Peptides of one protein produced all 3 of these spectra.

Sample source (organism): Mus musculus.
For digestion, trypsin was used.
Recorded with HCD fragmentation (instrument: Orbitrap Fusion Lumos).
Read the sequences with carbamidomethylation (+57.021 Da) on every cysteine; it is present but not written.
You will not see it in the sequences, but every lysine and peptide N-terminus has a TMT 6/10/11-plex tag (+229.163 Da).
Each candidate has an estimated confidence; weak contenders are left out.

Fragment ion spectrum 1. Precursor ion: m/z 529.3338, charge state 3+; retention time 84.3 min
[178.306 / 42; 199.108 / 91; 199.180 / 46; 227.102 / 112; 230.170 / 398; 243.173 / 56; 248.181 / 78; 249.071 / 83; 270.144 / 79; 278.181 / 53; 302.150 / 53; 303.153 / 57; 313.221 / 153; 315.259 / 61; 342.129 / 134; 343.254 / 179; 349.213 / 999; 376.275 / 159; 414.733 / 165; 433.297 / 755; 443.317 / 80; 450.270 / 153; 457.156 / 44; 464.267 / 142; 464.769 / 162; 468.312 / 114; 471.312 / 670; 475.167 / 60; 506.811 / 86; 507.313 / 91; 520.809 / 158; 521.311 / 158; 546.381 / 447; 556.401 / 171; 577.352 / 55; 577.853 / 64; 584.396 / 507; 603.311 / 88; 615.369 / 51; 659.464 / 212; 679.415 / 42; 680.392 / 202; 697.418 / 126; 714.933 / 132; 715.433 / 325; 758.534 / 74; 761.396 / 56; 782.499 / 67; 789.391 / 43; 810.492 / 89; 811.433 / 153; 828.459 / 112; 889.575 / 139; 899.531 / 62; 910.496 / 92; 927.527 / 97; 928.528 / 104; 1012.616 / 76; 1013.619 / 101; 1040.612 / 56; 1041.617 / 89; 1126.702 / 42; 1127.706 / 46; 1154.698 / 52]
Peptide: VRPDMVLLGK [almost certain, 99%]
Peak annotations: 349.213 b4²⁺, 433.297 y2, 546.381 y3, 230.170 intact tag, 659.464 y4, 680.392 b4-NH3, 414.733 b5²⁺, 464.769 b6²⁺+i, 376.275 y1, 521.311 b7²⁺+i, 520.809 b7²⁺, 811.433 b5-NH3, 464.267 b6²⁺, 889.575 y6, 697.418 b4, 468.312 b2-NH3, 828.459 b5, 928.528 b6+i, 927.527 b6, 910.496 b6-NH3, 1012.616 a7, 758.534 y5, 577.853 b8²⁺+i, 899.531 a6, 1040.612 b7, 243.173 b2²⁺, 577.352 b8²⁺, 679.415 b4-H2O

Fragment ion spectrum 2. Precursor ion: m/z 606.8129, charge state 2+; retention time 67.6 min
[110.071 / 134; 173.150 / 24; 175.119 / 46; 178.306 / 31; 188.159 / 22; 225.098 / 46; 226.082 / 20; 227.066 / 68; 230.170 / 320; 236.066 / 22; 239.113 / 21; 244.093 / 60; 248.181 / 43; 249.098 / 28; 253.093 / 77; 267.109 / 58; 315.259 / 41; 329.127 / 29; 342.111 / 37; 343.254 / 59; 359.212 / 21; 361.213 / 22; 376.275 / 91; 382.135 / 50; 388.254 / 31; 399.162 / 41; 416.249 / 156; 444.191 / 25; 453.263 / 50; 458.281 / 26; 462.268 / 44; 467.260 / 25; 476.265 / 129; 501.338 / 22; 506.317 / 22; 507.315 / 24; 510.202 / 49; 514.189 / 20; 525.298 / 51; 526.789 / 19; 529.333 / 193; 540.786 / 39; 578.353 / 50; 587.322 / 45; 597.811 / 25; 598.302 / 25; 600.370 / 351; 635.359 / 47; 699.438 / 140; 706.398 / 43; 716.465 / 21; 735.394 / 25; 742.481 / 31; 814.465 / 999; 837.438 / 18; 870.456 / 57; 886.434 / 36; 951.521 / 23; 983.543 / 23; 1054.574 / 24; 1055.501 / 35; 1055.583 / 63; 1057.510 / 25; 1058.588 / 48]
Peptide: WLAVDHEN [almost certain, 99%]
Peak annotations: 814.465 b5, 600.370 b3, 230.170 intact tag, 529.333 b2, 416.249 b1, 699.438 b4, 110.071 Imm-H, 476.265 b6²⁺, 253.093 DH internal, 244.093 y2-H2O, 267.109 HE internal, 382.135 y3-NH3, 225.098 DH-CO internal, 399.162 y3, 540.786 b7²⁺, 388.254 a1, 249.098 HE-H2O internal, 467.260 b6-H2O²⁺, 597.811 p-H2O²⁺, 598.302 p-NH3²⁺, 951.521 b6, 501.338 a2, 239.113 HE-CO internal, 514.189 y4

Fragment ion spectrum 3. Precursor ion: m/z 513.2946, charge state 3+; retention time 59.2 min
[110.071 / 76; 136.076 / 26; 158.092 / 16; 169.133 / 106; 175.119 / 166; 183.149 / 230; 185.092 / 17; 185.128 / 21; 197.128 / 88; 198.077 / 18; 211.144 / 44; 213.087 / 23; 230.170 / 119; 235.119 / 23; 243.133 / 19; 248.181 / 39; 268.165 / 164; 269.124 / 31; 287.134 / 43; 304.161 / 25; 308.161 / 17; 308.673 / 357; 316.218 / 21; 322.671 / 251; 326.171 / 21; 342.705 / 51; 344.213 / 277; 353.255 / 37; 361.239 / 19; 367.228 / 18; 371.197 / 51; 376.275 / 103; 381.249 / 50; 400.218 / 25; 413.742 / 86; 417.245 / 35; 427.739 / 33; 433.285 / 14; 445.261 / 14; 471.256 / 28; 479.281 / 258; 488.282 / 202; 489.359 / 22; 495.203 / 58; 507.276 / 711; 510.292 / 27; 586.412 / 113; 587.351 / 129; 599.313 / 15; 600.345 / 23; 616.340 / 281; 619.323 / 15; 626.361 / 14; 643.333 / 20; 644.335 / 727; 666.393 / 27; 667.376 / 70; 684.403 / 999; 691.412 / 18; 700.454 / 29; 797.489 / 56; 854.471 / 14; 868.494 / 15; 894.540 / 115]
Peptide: NYHPLPVALER [almost certain, 99%]
Peak annotations: 684.403 y6, 644.335 b3, 507.276 b2, 616.340 a3, 344.213 b1, 479.281 a2, 322.671 b3²⁺, 183.149 PL-CO internal, 488.282 y4, 175.119 y1, 268.165 PVA internal, 587.351 y5, 230.170 intact tag, 894.540 y8, 169.133 PV-CO internal, 197.128 PV internal, 110.071 Imm-H, 667.376 y6-NH3, 797.489 y7, 371.197 b4²⁺, 342.705 y6²⁺, 381.249 LPVA internal, 211.144 PL internal, 287.134 y2-NH3, 417.245 y3, 427.739 b5²⁺, 471.256 y4-NH3, 510.292 PVALE internal, 666.393 y6-H2O, 136.076 Imm-Y, 400.218 y3-NH3, 304.161 y2, 235.119 HP internal, 316.218 a1, 185.128 AL internal, 243.133 LE internal, 158.092 y1-NH3, 854.471 b5

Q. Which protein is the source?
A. Ornithine aminotransferase, mitochondrial (Oat, P29758).

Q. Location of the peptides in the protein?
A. NYHPLPVALER (54-64), WLAVDHEN (275-282), VRPDMVLLGK (283-292).

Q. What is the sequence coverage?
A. A total of 29 of 439 residues (7%).